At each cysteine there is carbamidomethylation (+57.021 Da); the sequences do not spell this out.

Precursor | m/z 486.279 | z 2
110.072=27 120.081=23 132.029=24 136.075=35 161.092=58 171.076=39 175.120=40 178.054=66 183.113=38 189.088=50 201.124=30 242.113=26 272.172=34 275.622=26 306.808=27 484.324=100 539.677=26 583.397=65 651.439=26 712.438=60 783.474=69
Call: TSAEVIVPR - almost certain
PTMs: none; Intensity explained: 61%; Cleavages seen: 6 of 8; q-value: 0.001; Taxon: Homo sapiens; Neutral mass: 970.543 Da
Fragment assignments: 175.120 -> y1 | 272.172 -> y2 | 484.324 -> y4 | 583.397 -> y5 | 712.438 -> y6 | 783.474 -> y7 | 189.088 -> b2 | 171.076 -> b2-H2O | 242.113 -> b3-H2O | 161.092 -> a2

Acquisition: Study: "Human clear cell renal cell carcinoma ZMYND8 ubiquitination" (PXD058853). The origin of the sample is Homo sapiens. Sample details: strain: HEK293T; material: cell lysate immunoprecipitate; genotype: overexpression of tagged ZMYND8, ubiquitin and SPOP. The protease used was trypsin. Data acquired on LTQ Orbitrap Elite. The peak lists were processed by MaxQuant, which moves fragments of known charge to their 1+ m/z.